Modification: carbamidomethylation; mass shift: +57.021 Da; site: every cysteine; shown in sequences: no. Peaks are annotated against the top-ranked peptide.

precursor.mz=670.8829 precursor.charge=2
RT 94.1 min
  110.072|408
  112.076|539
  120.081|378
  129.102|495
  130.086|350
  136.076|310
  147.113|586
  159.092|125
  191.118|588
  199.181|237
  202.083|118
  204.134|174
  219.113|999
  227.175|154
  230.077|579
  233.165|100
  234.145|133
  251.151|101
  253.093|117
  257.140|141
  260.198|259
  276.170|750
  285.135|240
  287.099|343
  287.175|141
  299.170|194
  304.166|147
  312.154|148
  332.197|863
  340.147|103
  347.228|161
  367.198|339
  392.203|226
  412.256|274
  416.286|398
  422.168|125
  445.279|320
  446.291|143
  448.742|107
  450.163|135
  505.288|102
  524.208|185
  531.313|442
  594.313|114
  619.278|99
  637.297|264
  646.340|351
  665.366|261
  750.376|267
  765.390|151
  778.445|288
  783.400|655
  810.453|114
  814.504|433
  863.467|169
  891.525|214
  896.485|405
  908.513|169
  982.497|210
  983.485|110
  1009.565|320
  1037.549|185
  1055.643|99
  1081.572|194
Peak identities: 147.113 [y1], 260.198 [y2], 416.286 [y4], 531.313 [y5], 646.340 [y6], 783.400 [y7], 392.203 [y7(2+)], 896.485 [y8], 448.742 [y8(2+)], 1009.565 [y9], 505.288 [y9(2+)], 219.113 [b2], 332.197 [b3], 445.279 [b4], 810.453 [b7], 982.497 [b9], 1081.572 [b10], 129.102 [y1-H2O], 130.086 [y1-NH3], 765.390 [y7-H2O], 191.118 [a2], 199.181 [internal IL-CO], 227.175 [internal IL], 251.151 [internal LH], 253.093 [internal HD], 110.072 [imm. H], 120.081 [imm. F]
Top candidate: AFILLHDN[+0.9840]GVIK
Estimated confidence: 0.99
Modified residues: deamidation on N8
Elemental formula: C63H101N15O17
Precursor error: +0.9 ppm
Intensity explained: 53%
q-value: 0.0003
Source protein: Lipoprotein (HCBAA847_2157, A0AAI8QI34)
Precursor neutral mass: 1339.751 Da

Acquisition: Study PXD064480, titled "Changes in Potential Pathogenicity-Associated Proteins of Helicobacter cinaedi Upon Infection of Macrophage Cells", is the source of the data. Origin (species): Helicobacter cinaedi CCUG 18818 = ATCC BAA-847. The peptides come from proteins digested with trypsin. Instrument: Q Exactive HF.